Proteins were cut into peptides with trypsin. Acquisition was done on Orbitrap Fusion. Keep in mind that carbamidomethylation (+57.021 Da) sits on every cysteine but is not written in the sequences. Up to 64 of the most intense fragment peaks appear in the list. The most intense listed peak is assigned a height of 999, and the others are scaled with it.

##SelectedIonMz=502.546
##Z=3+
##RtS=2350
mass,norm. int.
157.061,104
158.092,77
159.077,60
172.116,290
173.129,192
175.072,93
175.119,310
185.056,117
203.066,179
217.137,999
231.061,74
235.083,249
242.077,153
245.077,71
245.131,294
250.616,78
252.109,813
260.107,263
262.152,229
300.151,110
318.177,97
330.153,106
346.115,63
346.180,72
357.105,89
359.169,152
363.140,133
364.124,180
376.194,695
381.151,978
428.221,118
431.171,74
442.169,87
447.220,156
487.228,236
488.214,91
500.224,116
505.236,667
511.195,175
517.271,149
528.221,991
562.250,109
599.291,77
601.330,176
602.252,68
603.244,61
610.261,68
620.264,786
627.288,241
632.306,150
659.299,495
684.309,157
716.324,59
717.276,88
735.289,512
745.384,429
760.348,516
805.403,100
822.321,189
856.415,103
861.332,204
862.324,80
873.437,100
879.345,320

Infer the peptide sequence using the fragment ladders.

In neutral form, the 3+ precursor at m/z 502.546 has a mass of 1504.616 Da.

The y ions, taken from the C-terminus, build up from water plus a proton (19.018):
y1 175.119: +156.101 = R
y2 262.152: +87.033 = S
y3 376.194: +114.042 = N
y4 505.236: +129.042 = E
y5 620.264: +115.028 = D
y6 735.289: +115.025 = D
y7 822.321: +87.032 = S
y8 879.345: +57.024 = G
Intact peptide (MH+) less the final y ion: 626.28 = an open gap

Here is the b series, read from the N-terminus and starting from a proton (1.007):
b2 252.109: +251.102 = maybe H + N; order not shown
b3 381.151: +129.042 = E
b4 528.221: +147.070 = F
b5 627.288: +99.067 = V
b6 684.309: +57.021 = G

Sequence with mass gaps: (251.102 Da)EFVGSDDENSR.

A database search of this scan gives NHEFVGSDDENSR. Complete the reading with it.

NH accounts for the 251.102 gap (calc. 251.102).
Its calculated mass is 1504.618 Da, and the precursor gives 1504.616.

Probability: 99%
Fragment annotation: 175.119 y1, 262.152 y2, 376.194 y3, 505.236 y4, 620.264 y5, 735.289 y6, 822.321 y7, 879.345 y8, 252.109 b2, 381.151 b3, 528.221 b4, 627.288 b5, 684.309 b6, 158.092 y1-NH3, 359.169 y3-NH3, 487.228 y4-H2O, 488.214 y4-NH3, 602.252 y5-H2O, 717.276 y6-H2O, 861.332 y8-H2O, 862.324 y8-NH3, 431.171 y8-H2O++, 235.083 b2-NH3, 363.140 b3-H2O, 364.124 b3-NH3, 511.195 b4-NH3, 610.261 b5-NH3, 500.224 a4, 599.291 a5, 175.072 SD-CO internal, 185.056 SD-H2O internal, 203.066 SD internal, 231.061 DD internal, 245.077 DE internal
Looks chimeric with: MQIDAQGNK [z=2] - 260.107 b2, 318.177 y3, 517.271 y5, 745.384 y7, 873.437 y8